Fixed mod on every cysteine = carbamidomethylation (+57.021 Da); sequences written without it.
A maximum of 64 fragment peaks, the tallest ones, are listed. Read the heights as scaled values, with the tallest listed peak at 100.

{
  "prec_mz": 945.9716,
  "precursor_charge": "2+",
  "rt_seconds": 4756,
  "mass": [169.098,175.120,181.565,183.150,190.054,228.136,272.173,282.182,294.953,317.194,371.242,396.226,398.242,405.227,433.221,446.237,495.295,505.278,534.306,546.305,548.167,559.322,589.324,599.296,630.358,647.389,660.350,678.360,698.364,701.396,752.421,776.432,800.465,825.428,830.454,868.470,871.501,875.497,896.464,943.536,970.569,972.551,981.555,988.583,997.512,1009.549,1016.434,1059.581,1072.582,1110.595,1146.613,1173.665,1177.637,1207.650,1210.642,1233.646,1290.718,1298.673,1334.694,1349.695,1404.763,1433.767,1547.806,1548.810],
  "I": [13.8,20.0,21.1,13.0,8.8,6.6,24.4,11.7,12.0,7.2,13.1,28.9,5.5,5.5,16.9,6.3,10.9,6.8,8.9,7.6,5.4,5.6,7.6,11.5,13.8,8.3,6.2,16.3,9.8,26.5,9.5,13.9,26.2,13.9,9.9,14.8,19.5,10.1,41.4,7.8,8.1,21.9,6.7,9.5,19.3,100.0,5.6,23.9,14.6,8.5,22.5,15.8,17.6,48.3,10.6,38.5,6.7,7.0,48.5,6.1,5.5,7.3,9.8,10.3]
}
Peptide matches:
  [Acetyl]-M[Oxidation]ENDK[Acetyl]GQLVELYVPR: 99%
Mods: acetylation on the N-terminus, oxidation on M1 and acetylation on K5 | Monoisotopic mass: 1889.9193 Da | Cleavages seen: 11 of 14 | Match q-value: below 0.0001 | Order taken from the database: E2-D4, G6-Q7
Labelled peaks: y2 at 272.173; y1 at 175.120; y10 at 1173.665; y6 at 776.432; y5-NH3 at 630.358; y3 at 371.242; y7 at 875.497; y8 at 988.583; y4 at 534.306; b1 at 190.054; y5 at 647.389; y8-H2O at 970.569; b8 at 1016.434; b4 at 548.167

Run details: organism=Saccharomyces cerevisiae. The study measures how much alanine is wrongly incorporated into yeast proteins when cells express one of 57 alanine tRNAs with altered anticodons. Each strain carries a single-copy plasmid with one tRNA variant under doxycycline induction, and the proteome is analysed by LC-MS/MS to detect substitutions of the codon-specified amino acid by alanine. Sample conditions: material: cells; medium: medium lacking leucine and uracil. Protein digestion was performed with trypsin. MS/MS on Orbitrap Eclipse, fragmentation by HCD.